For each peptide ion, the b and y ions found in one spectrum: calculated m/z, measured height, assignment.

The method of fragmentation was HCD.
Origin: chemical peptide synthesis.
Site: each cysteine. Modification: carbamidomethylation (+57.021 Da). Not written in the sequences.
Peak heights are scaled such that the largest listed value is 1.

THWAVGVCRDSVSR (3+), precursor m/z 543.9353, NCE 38
175.1190 0.22 [y1], 239.1139 0.50 [b2], 262.1510 0.03 [y2], 360.1934 0.01 [y6 2+],
425.1932 0.09 [b3], 440.2087 0.02 [y7 2+], 448.2514 0.18 [y4], 496.2303 0.02 [b4],
518.2537 0.11 [y9 2+], 563.2784 0.05 [y5], 567.7878 0.12 [y10 2+], 595.2987 0.02 [b5],
603.3064 0.49 [y11 2+], 696.3461 1.00 [y12 2+]

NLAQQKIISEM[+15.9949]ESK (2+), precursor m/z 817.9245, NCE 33
147.1128 0.19 [y1], 228.1343 1.00 [b2], 234.1448 0.46 [y2], 299.1714 0.54 [b3],
363.1874 0.04 [y3], 427.2299 0.19 [b4], 510.2228 0.23 [y4], 555.2885 0.19 [b5],
639.2654 0.12 [y5], 683.3835 0.04 [b6], 704.3610 0.31 [y12 2+], 726.2974 0.65 [y6],
796.4676 0.35 [b7], 839.3815 0.54 [y7], 909.5516 0.23 [b8], 952.4656 0.42 [y8],
1080.5605 0.35 [y9], 1208.6191 0.23 [y10], 1272.6616 0.08 [b11], 1336.6777 0.12 [y11],
1407.7148 0.15 [y12]

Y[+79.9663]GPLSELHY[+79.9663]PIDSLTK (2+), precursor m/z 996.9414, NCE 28
147.1128 0.15 [y1], 248.1605 0.76 [y2], 361.2445 0.12 [y3], 398.1112 0.12 [b3],
448.2766 0.88 [y4], 563.3035 0.18 [y5], 741.8474 0.61 [y12 2+], 773.4404 1.00 [y7],
846.9158 0.67 [y14 2+], 875.4266 0.52 [y15 2+], 977.4128 0.45 [b8], 1016.4700 0.46 [y8],
1153.5289 0.59 [y9], 1220.4425 0.85 [b9], 1266.6130 0.23 [y10], 1430.5793 0.19 [b11],
1482.6876 0.21 [y12], 1545.6062 0.48 [b12]

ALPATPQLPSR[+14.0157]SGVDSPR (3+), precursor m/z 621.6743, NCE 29
185.1284 0.07 [b2], 282.1812 0.01 [b3], 359.2037 0.14 [y3], 454.2660 0.01 [b5],
536.2807 0.13 [y10 2+], 592.8228 0.06 [y11 2+], 656.8521 0.05 [y12 2+], 705.3784 1.00 [y13 2+],
755.9023 0.34 [y14 2+], 791.4208 0.24 [y15 2+], 839.9472 0.59 [y16 2+]

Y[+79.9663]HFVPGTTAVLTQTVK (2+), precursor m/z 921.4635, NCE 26
147.1128 0.02 [y1], 246.1812 0.03 [y2], 347.2289 0.02 [y3], 381.0959 0.25 [b2],
527.7233 0.02 [b9 2+], 528.1642 0.32 [b3], 576.3351 0.05 [y5], 577.2575 0.03 [b10 2+],
608.3508 0.01 [y12 2+], 627.2327 0.81 [b4], 633.7996 0.02 [b11 2+], 684.3234 0.02 [b12 2+],
689.4192 0.04 [y6], 798.8765 0.02 [b14 2+], 799.9487 0.02 [y15 2+], 960.5724 0.02 [y9],
1153.5078 0.05 [b10], 1215.6943 1.00 [y12], 1266.5918 0.07 [b11], 1314.7627 0.14 [y13],
1461.8312 0.11 [y14]

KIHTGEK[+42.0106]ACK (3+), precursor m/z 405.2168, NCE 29
147.1128 0.57 [y1], 274.6467 0.23 [y4 2+], 307.1435 0.77 [y2], 378.1806 0.87 [y3],
486.7320 0.36 [y8 2+], 534.2687 0.43 [b9 2+], 543.2740 0.21 [y9 2+], 548.2861 1.00 [y4],
677.3287 0.25 [y5], 734.3502 0.43 [y6], 835.3978 0.23 [y7]

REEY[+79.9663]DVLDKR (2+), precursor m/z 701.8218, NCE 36
175.1190 0.31 [y1], 286.1510 0.04 [b2], 303.2139 1.00 [y2], 415.1936 0.02 [b3],
418.2408 0.02 [y3], 531.3250 0.04 [y4], 630.3933 0.07 [y5], 658.2232 0.01 [b4],
773.2502 0.17 [b5], 872.3186 0.04 [b6], 985.4026 0.06 [b7], 1100.4296 0.61 [b8],
1117.4926 0.02 [y8], 1228.5245 0.07 [b9]